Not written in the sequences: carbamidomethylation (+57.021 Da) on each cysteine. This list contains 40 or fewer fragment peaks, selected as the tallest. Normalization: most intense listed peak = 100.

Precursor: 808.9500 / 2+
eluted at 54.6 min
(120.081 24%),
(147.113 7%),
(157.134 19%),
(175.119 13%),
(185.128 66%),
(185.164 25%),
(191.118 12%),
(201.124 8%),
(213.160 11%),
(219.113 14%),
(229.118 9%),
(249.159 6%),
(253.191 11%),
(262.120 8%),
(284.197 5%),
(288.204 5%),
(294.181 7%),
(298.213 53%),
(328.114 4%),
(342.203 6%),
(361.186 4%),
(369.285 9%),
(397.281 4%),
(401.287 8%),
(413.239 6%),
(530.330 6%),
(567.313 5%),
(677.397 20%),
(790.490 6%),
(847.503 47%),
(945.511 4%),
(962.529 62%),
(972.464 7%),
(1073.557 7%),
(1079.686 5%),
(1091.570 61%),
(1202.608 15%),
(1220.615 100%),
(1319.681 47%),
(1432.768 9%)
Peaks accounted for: 175.119 = y1 +R; 288.204 = y2 +L; 401.287 = y3 +L; 530.330 = y4 +E; 677.397 = y5 +F; 847.503 = y7 +GI; 962.529 = y8 +N(+0.98); 1091.570 = y9 +E; 1220.615 = y10 +E; 1319.681 = y11 +V; 1432.768 = y12 +L; 185.128 = b2 +LA; 298.213 = b3 +L; 397.281 = b4 +V; 945.511 = y8-NH3; 1073.557 = y9-H2O; 1202.608 = y10-H2O; 157.134 = a2; 369.285 = a4; 185.164 = int(LV-CO); 201.124 = int(VE-CO); 213.160 = int(LV); 229.118 = int(VE); 284.197 = int(ALV); 342.203 = int(LVE); 413.239 = int(ALVE); 120.081 = immonium F
Ranking:
#1 LALVEEN(+0.98)GIFELLR: almost certain
Modifications: deamidation on N7 | Molecular formula: C74H121N17O23 | Monoisotopic mass: 1615.8821 Da | Explained intensity: 87% | Bond coverage: 11 of 13 | Precursor neutral mass: 1615.885 Da

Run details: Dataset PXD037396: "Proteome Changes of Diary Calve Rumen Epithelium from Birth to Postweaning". The sample was prepared from Bos taurus. The sample was digested using trypsin. The instrument was Q Exactive HF, and the fragmentation method was HCD.